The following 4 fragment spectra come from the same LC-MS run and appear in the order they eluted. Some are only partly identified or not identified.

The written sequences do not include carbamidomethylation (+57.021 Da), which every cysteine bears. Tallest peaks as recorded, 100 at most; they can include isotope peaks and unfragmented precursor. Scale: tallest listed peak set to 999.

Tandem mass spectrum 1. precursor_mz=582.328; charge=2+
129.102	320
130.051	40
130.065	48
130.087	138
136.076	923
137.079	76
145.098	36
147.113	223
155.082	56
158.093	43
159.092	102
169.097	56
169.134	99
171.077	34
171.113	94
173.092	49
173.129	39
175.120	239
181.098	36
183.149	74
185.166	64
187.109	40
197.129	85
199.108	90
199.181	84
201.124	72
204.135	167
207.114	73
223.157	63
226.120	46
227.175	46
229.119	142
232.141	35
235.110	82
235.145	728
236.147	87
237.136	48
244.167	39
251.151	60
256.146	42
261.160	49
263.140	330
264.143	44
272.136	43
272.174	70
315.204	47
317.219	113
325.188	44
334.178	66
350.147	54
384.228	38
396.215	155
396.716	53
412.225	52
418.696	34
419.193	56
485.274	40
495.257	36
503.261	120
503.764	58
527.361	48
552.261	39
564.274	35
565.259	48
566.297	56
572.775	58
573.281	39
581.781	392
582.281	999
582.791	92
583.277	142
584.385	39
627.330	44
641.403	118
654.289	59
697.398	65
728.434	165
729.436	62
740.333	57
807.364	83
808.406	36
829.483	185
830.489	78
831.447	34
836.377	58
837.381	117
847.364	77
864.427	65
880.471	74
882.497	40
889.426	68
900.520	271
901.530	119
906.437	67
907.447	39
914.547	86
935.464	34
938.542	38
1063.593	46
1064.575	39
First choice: VYATSGGPIIGK with an M+1 precursor
Confidence: 0.99
Ions assigned: y1-H2O (129.102), y1-NH3 (130.087), Imm-Y (136.076), Imm-Y isotope (137.079), internal AT-CO (145.098), y1 (147.113), internal GP (155.082), internal IG (171.113), internal AT (173.092), y2-NH3 (187.109), internal II-CO (199.181), y2 (204.135), internal YA-CO (207.114), internal II (227.175), internal YA (235.110), a2 (235.145), a2 isotope (236.147), b2 (263.140), b2 isotope (264.143), y3 (317.219), internal GGPI (325.188), b3 (334.178), y5 (527.361), y6 (584.385), y7 (641.403), y8 (728.434), y8 isotope (729.436), y9 (829.483), y9 isotope (830.489), y10-H2O (882.497), y10 (900.520), y10 isotope (901.530), y11 (1063.593)

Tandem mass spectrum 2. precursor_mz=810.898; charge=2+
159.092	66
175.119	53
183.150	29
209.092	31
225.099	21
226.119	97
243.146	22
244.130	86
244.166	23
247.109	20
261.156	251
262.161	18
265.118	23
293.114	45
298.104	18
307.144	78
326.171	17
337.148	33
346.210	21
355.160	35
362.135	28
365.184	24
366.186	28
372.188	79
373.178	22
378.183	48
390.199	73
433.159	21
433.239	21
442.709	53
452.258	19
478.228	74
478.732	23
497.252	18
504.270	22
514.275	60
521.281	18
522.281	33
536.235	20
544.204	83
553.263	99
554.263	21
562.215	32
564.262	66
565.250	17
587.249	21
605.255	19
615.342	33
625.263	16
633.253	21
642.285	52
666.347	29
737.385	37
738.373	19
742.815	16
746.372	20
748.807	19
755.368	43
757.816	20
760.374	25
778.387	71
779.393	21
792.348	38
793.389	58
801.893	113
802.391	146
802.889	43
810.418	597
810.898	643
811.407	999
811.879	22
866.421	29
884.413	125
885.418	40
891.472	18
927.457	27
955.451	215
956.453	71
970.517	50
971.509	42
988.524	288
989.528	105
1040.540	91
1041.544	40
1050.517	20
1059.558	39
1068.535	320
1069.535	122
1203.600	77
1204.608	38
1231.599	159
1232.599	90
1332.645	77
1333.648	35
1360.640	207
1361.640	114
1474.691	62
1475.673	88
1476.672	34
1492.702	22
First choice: [Acetyl]-ANREEIEALYENK
Confidence: 0.80
Ions assigned: y2-H2O (243.146), y2-NH3 (244.130), y2 (261.156), y2 isotope (262.161), internal YE-CO (265.118), internal YE (293.114), b3-H2O (366.186), y3-H2O (372.188), y3 (390.199), b7++ (442.709), b8++ (478.228), b8++ isotope (478.732), y4-NH3 (536.235), y4 (553.263), y4 isotope (554.263), b5-NH3 (625.263), b5 (642.285), y5 (666.347), y6 (737.385), b6 (755.368), precursor-H2O++ (801.893), precursor-NH3++ (802.391), precursor-NH3++ isotope (802.889), precursor++ (810.898), precursor++ isotope (811.407), y7 (866.421), b7 (884.413), b7 isotope (885.418), a8 (927.457), b8 (955.451), b8 isotope (956.453), a9 (1040.540), a9 isotope (1041.544), b9-H2O (1050.517), b9 (1068.535), b9 isotope (1069.535), a10 (1203.600), a10 isotope (1204.608), b10 (1231.599), b10 isotope (1232.599), a11 (1332.645), a11 isotope (1333.648), b11 (1360.640), b11 isotope (1361.640), b12 (1474.691)

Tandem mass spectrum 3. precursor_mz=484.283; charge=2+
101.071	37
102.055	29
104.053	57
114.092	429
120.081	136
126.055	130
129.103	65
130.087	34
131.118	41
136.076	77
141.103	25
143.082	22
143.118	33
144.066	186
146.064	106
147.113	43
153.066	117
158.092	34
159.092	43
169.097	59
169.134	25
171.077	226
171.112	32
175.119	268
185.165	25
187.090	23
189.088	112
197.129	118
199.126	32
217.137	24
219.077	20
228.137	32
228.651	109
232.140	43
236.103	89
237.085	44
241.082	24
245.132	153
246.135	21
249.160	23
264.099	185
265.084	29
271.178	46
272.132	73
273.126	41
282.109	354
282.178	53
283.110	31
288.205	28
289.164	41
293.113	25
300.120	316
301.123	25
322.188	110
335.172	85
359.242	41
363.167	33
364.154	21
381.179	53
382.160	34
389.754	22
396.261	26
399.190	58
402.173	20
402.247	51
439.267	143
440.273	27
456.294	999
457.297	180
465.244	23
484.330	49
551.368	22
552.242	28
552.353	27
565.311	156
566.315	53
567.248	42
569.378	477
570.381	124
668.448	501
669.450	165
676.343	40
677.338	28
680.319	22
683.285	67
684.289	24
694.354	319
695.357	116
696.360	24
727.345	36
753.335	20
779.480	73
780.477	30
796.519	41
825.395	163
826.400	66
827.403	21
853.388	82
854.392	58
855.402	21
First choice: [Acetyl]-EQVIPALR
Confidence: 0.85
Ions assigned: Imm-Q (101.071), Imm-E (102.055), internal PA-CO (141.103), a1 (144.066), y1-NH3 (158.092), internal PA (169.097), y1 (175.119), internal QV (228.137), y4++ (228.651), y2-NH3 (271.178), b2-H2O (282.109), b2-H2O isotope (283.110), y2 (288.205), b2 (300.120), b2 isotope (301.123), y3 (359.242), b3-H2O (381.179), b3-NH3 (382.160), b3 (399.190), y4-NH3 (439.267), y4-NH3 isotope (440.273), y4 (456.294), y4 isotope (457.297), y5-NH3 (552.353), y5 (569.378), y5 isotope (570.381), y6 (668.448), y6 isotope (669.450), y7-NH3 (779.480), y7-NH3 isotope (780.477)

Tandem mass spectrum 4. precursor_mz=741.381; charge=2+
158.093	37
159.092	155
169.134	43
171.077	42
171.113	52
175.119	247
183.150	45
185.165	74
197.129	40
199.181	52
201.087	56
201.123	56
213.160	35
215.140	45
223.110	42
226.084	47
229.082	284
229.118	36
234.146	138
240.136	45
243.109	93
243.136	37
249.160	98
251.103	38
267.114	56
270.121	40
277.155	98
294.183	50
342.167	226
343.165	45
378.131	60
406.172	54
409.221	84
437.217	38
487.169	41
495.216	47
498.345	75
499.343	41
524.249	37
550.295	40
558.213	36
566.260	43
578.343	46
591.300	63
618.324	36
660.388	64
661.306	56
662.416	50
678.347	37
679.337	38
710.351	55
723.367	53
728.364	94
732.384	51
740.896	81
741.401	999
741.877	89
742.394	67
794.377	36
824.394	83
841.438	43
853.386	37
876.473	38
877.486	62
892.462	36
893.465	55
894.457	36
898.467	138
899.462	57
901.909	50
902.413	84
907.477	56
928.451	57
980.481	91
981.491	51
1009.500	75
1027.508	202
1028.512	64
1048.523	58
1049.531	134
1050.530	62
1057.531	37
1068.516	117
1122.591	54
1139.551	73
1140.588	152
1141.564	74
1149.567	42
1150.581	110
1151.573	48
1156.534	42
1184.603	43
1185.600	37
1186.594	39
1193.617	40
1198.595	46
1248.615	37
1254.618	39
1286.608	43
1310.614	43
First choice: [Acetyl]-ADIIEGLHELDSK
Confidence: 0.90
Ions assigned: a2 (201.087), b2 (229.082), y2 (234.146), b3 (342.167), internal EGLH (437.217), y5 (591.300), y6-H2O (710.351), y6 (728.364), precursor-H2O++ (732.384), y7 (841.438), y8 (898.467), y9-H2O (1009.500), y9 (1027.508), y9 isotope (1028.512), y10-H2O (1122.591), y10 (1140.588), b11 (1248.615)

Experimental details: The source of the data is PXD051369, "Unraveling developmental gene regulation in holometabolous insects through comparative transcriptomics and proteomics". The sample analysed here came from Bombyx mori. Experimental condition: material: whole animal; time: pupa, day 3 post-pupation; stage: pupa. Enzymatic digestion was performed using trypsin. Mass spectrometer: Orbitrap Exploris 480. Fragmentation method: HCD.